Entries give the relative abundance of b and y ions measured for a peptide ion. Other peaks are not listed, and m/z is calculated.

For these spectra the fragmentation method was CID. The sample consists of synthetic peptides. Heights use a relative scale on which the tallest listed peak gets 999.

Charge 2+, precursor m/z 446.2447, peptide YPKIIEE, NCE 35
148.06 300 y1
261.12 100 b2
277.10 120 y2
316.19 10 y5++
364.71 370 y6++
372.72 220 b6++
389.22 80 b3
390.19 50 y3
502.30 90 b4
503.27 60 y4
615.39 609 b5
631.37 380 y5
728.42 450 y6
744.43 999 b6

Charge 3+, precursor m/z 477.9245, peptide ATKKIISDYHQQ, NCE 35
147.08 80 y1
173.09 60 b2
271.69 20 b5++
275.14 80 y2
301.19 50 b3
328.23 140 b6++
345.65 20 y5++
371.74 60 b7++
389.16 70 y6++
412.19 70 y3
429.28 949 b4
445.70 120 y7++
502.25 20 y8++
510.79 20 b9++
542.37 90 b5
566.29 230 y9++
575.26 470 y4
579.32 999 b10++
630.34 539 y10++
643.35 500 b11++
655.45 70 b6
680.86 120 y11++
690.28 130 y5
742.48 20 b7
777.32 310 y6
857.51 40 b8
890.40 20 y7
1003.48 20 y8
1020.57 20 b9

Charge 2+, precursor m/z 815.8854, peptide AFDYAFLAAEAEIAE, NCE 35
332.18 70 y3
334.14 40 b3
461.22 70 y4
497.20 40 b4
532.26 120 y5
568.24 180 b5
661.30 589 y6
715.31 440 b6
732.34 999 y7
803.38 559 y8
828.39 450 b7
899.43 949 b8
916.46 579 y9
970.47 649 b9
1063.53 240 y10
1099.51 270 b10
1134.57 80 y11
1170.55 140 b11
1297.63 20 y12
1299.59 180 b12
1412.66 260 y13
1483.71 140 b14

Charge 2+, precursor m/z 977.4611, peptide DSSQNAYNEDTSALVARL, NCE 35
288.20 70 y2
359.24 589 y3
418.16 40 b4
458.31 769 y4
532.20 70 b5
571.39 500 y5
603.24 220 b6
642.43 270 y6
711.86 10 y13++
729.46 390 y7
766.30 200 b7
768.89 20 y14++
830.51 300 y8
832.92 120 y15++
876.43 260 y16++
880.34 110 b8
911.91 400 b17++
919.95 130 y17++
945.54 500 y9
1009.39 140 b9
1074.58 390 y10
1124.41 110 b10
1188.62 999 y11
1225.46 150 b11
1312.49 70 b12
1351.69 859 y12
1383.53 170 b13
1422.72 300 y13
1496.61 390 b14
1536.77 220 y14
1595.68 440 b15
1666.72 160 b16

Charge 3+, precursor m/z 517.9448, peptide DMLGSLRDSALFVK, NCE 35
247.07 240 b2
360.16 100 b3
387.20 30 b7++
417.18 20 b4
444.72 10 b8++
468.27 20 y8++
488.23 20 b9++
504.21 20 b5
506.33 30 y4
524.81 40 y9++
568.33 60 y10++
577.37 20 y5
580.29 10 b11++
596.84 999 y11++
653.38 859 y12++
653.83 869 b12++
718.90 10 y13++
779.43 20 y7

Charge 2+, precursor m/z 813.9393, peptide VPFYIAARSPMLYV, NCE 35
281.15 70 y2
344.20 20 b3
394.23 30 y3
507.26 50 b4
525.27 20 y4
551.81 170 b10++
560.81 40 y10++
617.33 150 b11++
620.34 170 b5
622.33 500 y5
642.34 40 y11++
673.87 699 b12++
691.38 170 b6
709.36 190 y6
715.88 70 y12++
755.40 999 b13++
762.42 80 b7
764.41 210 y13++
865.46 130 y7
918.52 290 b8
936.50 190 y8
1005.55 340 b9
1007.53 330 y9
1102.60 30 b10
1120.62 150 y10
1233.64 170 b11
1283.68 60 y11
1346.73 390 b12
1430.75 60 y12
1509.79 10 b13

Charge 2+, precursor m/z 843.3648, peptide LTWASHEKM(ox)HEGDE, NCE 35
401.22 20 b3
413.20 10 b7++
431.17 20 y7++
449.15 50 y4
559.29 10 b5
564.22 20 y9++
586.21 150 y5
607.74 20 y10++
619.29 70 b10++
643.26 70 y11++
683.81 250 b11++
696.35 140 b6
712.32 120 b12++
733.25 100 y6
736.30 250 y12++
769.84 999 b13++
786.82 80 y13++
825.39 569 b7
861.34 110 y7
953.48 80 b8
990.38 70 y8
1100.52 30 b9
1127.44 70 y9
1214.47 120 y10
1237.58 110 b10
1285.51 40 y11

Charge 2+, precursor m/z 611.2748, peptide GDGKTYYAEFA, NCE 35
230.08 30 b3
237.12 330 y2
358.17 70 b4
366.17 50 y3
393.18 10 b7++
428.70 40 b8++
437.20 90 y4
459.22 40 b5
493.22 180 b9++
496.74 50 y8++
525.25 50 y9++
566.75 949 b10++
582.76 280 y10++
600.27 80 y5
622.28 120 b6
763.33 40 y6
785.35 260 b7
856.38 250 b8
864.38 40 y7
985.43 999 b9
992.47 50 y8
1049.49 20 y9

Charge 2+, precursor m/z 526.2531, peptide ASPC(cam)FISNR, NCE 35
376.19 40 y3
447.22 999 y7++
489.28 20 y4
563.23 10 b5
636.35 10 y5
676.31 30 b6
893.43 40 y7

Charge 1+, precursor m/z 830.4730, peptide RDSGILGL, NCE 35
272.14 290 b2
302.21 20 y3
359.17 80 b3
416.19 80 b4
529.27 160 b5
559.34 30 y6
642.36 290 b6
674.37 30 y7
699.38 999 b7

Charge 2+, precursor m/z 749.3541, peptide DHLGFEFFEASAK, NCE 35
253.09 350 b2
305.18 40 y3
366.18 310 b3
376.22 60 y4
423.20 90 b4
497.23 10 b8++
505.26 60 y5
538.26 10 y9++
561.75 20 b9++
566.77 20 y10++
570.27 120 b5
597.27 20 b10++
623.31 30 y11++
640.78 20 b11++
652.33 100 y6
676.30 30 b12++
691.84 320 y12++
699.31 160 b6
799.40 160 y7
846.38 70 b7
928.44 290 y8
993.45 80 b8
1075.51 180 y9
1122.49 70 b9
1132.53 999 y10
1193.53 60 b10
1245.61 519 y11
1280.56 30 b11
1351.60 40 b12

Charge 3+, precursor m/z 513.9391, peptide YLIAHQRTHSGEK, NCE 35
277.15 130 b2
390.24 20 b3
407.71 10 y7++
441.75 10 b7++
461.28 10 b4
471.74 40 y8++
492.27 30 b8++
540.27 100 y9++
575.79 180 y10++
598.33 10 b5
632.83 999 b11++
688.87 130 y12++
697.35 110 b12++